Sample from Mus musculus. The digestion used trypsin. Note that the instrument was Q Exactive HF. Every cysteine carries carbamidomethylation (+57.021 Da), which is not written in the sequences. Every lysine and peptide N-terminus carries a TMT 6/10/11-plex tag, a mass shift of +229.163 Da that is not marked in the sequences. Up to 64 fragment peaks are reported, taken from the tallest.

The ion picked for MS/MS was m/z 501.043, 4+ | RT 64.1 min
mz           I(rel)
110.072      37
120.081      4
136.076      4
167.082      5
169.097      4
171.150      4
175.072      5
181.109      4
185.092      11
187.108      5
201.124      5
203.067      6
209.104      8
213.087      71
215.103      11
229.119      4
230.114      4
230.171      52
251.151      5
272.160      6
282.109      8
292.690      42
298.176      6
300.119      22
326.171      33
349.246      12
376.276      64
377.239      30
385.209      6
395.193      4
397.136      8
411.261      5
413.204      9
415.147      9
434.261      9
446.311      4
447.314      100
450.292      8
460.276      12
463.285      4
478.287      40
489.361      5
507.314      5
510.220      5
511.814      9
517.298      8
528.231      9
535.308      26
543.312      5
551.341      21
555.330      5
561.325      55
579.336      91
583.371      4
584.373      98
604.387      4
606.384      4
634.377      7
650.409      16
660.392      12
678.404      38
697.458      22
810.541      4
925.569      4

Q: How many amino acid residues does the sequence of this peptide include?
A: Residues: 14.

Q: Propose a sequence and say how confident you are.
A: FTTVVDSPDLIHAK (0.99)

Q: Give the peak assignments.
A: imm H at 110.072 | imm F at 120.081 | internal SP-H2O at 167.082 | internal DS-CO at 175.072 | internal HA-CO at 181.109 | internal SP at 185.092 | internal VD-CO at 187.108 | internal TV at 201.124 | internal DS at 203.067 | internal HA at 209.104 | internal PD at 213.087 | internal VD at 215.103 | internal DL at 229.119 | cleaved tag at 230.171 | internal IH at 251.151 | internal DSP-H2O at 282.109 | y3^2+ at 292.690 | internal DSP at 300.119 | internal PDL at 326.171 | a1 at 349.246 | y1 at 376.276 | b1 at 377.239 | internal SPDL at 413.204 | internal DSPD at 415.147 | y2 at 447.314 | a2 at 450.292 | b2-H2O at 460.276 | y6^2+ at 463.285 | b2 at 478.287 | y7^2+ at 511.814 | a3 at 551.341 | y8^2+ at 555.330 | b3-H2O at 561.325 | b3 at 579.336 | y3 at 584.373 | a4 at 650.409 | b4-H2O at 660.392 | b4 at 678.404 | y4 at 697.458 | y5 at 810.541 | y6 at 925.569